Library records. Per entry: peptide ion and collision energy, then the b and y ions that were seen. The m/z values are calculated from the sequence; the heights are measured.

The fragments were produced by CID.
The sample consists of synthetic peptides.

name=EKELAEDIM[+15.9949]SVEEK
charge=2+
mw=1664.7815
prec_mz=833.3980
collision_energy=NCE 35
m/z	norm. int.	ion
258.14	369	b2+
276.16	334	y2+
387.19	819	b3+
405.20	324	y3+
408.19	15	b7++
426.21	7	y7++
500.27	279	b4+
504.27	180	y4+
538.25	29	b9++
548.25	37	y9++
571.31	284	b5+
591.30	581	y5+
631.30	27	b11++
640.31	28	y11++
695.82	33	b12++
700.35	248	b6+
704.83	92	y12++
738.33	564	y6+
760.35	161	b13++
815.38	948	b7+
851.42	586	y7+
928.46	163	b8+
966.44	950	y8+
1075.50	211	b9+
1095.49	999	y9+
1162.53	51	b10+
1166.52	852	y10+
1261.60	189	b11+
1279.61	361	y11+
1390.64	206	b12+
1408.65	195	y12+
1519.68	36	b13+
1536.75	5	y13+

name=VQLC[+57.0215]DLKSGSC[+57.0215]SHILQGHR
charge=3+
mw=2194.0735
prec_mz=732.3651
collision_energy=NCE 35
m/z	norm. int.	ion
228.13	102	b2+
249.13	2	y4++
312.18	18	y2+
341.22	87	b3+
369.20	36	y3+
429.23	27	b7++
474.26	29	y8++
497.26	124	y4+
501.25	51	b4+
501.26	51	b9++
554.28	42	y9++
597.79	37	y10++
610.34	342	y5+
616.28	139	b5+
624.79	45	b11++
626.30	96	y11++
668.31	206	b12++
669.82	248	y12++
723.43	824	y6+
736.83	22	b13++
790.41	154	y14++
793.38	126	b14++
847.92	188	y15++
849.92	78	b15++
857.45	53	b7+
860.48	57	y7+
913.95	23	b16++
942.46	24	b17++
944.49	280	b8+
947.52	35	y8+
984.48	999	y17++
1001.51	26	b9+
1010.99	131	b18++
1048.51	36	y18++
1088.54	17	b10+
1107.55	20	y9+
1194.58	6	y10+
1251.60	14	y11+
1335.60	17	b12+
1338.63	24	y12+

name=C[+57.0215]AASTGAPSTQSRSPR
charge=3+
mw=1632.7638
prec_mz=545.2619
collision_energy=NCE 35
m/z	norm. int.	ion
175.12	24	y1+
180.11	1	y3++
232.08	93	b2+
258.16	32	y4++
272.17	16	y2+
303.11	201	b3+
359.20	15	y3+
365.70	12	y6++
390.14	40	b4+
416.23	29	y7++
459.74	91	y8++
491.19	494	b5+
508.27	334	y9++
515.30	212	y4+
548.21	4	b6+
572.30	435	y11++
602.34	32	y5+
619.25	29	b7+
622.82	337	y12++
666.34	768	y13++
681.81	45	b14++
701.86	999	y14++
716.30	64	b8+
730.33	28	b15++
730.40	28	y6+
737.37	56	y15++
803.34	7	b9+
831.44	6	y7+
904.38	17	b10+
918.48	4	y8+
1015.53	3	y9+
1275.57	1	b13+

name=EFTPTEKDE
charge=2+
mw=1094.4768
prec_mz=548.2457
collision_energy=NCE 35
m/z	norm. int.	ion
148.06	1	y1+
263.09	56	y2+
277.12	62	b2+
311.14	6	y5++
359.67	999	y6++
378.17	105	b3+
391.18	210	y3+
410.19	217	y7++
417.21	3	b7++
474.72	30	b8++
475.22	7	b4+
483.72	10	y8++
520.22	95	y4+
576.27	3	b5+
621.27	44	y5+
705.31	8	b6+
718.33	778	y6+
819.37	174	y7+
833.40	12	b7+
948.43	33	b8+
966.44	2	y8+

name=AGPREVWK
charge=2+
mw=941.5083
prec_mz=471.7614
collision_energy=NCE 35
m/z	norm. int.	ion
147.11	127	y1+
226.12	3	b3+
256.13	6	b5++
281.16	2	y4++
305.67	9	b6++
333.19	231	y2+
359.21	2	y5++
382.22	21	b4+
398.71	65	b7++
407.73	137	y6++
432.26	164	y3+
436.24	76	y7++
511.26	222	b5+
561.30	14	y4+
610.33	609	b6+
717.40	11	y5+
796.41	999	b7+
814.46	167	y6+
871.48	4	y7+

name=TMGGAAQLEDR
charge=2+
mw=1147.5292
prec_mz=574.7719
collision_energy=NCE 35
m/z	norm. int.	ion
175.12	14	y1+
233.10	148	b2+
290.12	117	b3+
290.15	117	y2+
347.14	20	b4+
366.19	7	y6++
418.18	91	b5+
419.19	140	y3+
430.22	6	y8++
458.73	204	y9++
489.21	59	b6+
524.25	78	y10++
532.27	188	y4+
617.27	44	b7+
660.33	194	y5+
730.36	49	b8+
731.37	387	y6+
802.41	74	y7+
859.40	143	b9+
859.43	143	y8+
916.45	999	y9+
974.42	30	b10+
1047.49	1	y10+

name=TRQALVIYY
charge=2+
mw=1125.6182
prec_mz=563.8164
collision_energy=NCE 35
m/z	norm. int.	ion
182.08	138	y1+
229.13	3	b4++
258.16	11	b2+
335.21	7	b6++
345.14	811	y2+
386.21	15	b3+
391.75	92	b7++
457.25	26	b4+
458.23	382	y3+
473.28	917	b8++
513.29	12	y8++
557.30	10	y4+
570.34	131	b5+
669.40	623	b6+
670.38	178	y5+
741.42	26	y6+
782.49	999	b7+
869.48	14	y7+
945.55	346	b8+

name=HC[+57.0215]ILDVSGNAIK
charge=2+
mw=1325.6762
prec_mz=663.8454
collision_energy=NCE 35
m/z	norm. int.	ion
260.20	41	y2+
295.17	1	y6++
298.10	386	b2+
331.23	24	y3+
402.22	1	y8++
411.18	149	b3+
413.20	20	b7++
441.71	4	b8++
445.28	16	y4+
498.73	24	b9++
502.30	107	y5+
515.30	2	y10++
524.26	157	b4+
534.25	267	b10++
589.33	271	y6+
590.79	58	b11++
595.32	161	y11++
639.29	344	b5+
688.40	440	y7+
738.36	213	b6+
803.43	320	y8+
825.39	59	b7+
882.41	34	b8+
916.51	744	y9+
996.46	41	b9+
1029.59	999	y10+
1067.49	205	b10+
1180.58	160	b11+
1189.62	411	y11+